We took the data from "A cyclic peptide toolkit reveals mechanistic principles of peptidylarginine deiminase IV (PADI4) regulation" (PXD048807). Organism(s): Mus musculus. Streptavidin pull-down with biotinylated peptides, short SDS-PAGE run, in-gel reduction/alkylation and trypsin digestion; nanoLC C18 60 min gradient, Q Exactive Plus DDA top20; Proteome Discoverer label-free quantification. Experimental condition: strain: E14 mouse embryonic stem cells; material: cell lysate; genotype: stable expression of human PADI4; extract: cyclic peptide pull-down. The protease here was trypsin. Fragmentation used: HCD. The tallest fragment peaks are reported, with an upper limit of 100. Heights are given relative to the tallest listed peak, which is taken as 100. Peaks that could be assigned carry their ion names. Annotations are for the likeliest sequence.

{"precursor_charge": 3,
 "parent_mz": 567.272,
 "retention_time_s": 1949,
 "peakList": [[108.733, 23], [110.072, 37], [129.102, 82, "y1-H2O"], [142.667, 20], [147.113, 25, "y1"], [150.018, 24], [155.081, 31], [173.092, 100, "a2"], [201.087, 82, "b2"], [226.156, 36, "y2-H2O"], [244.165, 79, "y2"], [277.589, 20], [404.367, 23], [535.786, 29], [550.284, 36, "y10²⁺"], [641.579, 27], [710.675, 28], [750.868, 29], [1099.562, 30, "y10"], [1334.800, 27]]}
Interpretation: AEAEAEPKTEAEAEPK, 90%
Mods: none
Calculated mass: 1698.7948 Da
Backbone bonds with an ion: 4 of 15
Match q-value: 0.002
Protein: Dual specificity protein phosphatase (Pyst3, Q8K1S9)
Order taken from the database: A1-E2, A3-E6, P7-E14